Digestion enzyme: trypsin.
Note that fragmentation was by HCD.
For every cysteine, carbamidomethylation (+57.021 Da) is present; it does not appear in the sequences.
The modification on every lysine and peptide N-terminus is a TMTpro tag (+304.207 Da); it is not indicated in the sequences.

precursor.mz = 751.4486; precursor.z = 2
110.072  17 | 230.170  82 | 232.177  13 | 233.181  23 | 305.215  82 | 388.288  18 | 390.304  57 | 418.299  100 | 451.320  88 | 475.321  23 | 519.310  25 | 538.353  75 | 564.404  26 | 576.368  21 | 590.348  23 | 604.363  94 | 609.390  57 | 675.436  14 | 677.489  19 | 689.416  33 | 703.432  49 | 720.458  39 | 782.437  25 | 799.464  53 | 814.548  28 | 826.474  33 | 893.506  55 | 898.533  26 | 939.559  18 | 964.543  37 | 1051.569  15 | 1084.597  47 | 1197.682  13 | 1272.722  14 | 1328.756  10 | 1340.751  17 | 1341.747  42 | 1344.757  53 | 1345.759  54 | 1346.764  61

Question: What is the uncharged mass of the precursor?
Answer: 1500.883 Da, i.e. (m/z − 1.00728) × 2.

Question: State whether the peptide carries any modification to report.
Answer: Yes, report oxidation to kynurenine on W5.

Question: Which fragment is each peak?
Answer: 451.320 y1, 538.353 y2, 609.390 y3, 799.464 y4, 898.533 y5, 1084.597 y7, 418.299 b1, 475.321 b2, 604.363 b3, 703.432 b4, 893.506 b5, 964.543 b6, 1051.569 b7, 782.437 y4-NH3, 390.304 a1, 576.368 a3, 675.436 a4, 305.215 whole tag

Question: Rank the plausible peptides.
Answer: IGEVW[Trp->Kynurenin]ASK
Confidence: 90%

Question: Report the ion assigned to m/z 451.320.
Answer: Peak at m/z 451.320, assigned y1: the last residue (K), charge 1+.

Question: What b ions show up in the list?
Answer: b1, b2, b3, b4, b5, b6 and b7.

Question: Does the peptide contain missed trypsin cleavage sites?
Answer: Zero missed sites.

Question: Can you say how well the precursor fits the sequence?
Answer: With a calculated m/z of 751.4471, the error comes to +1.9 ppm.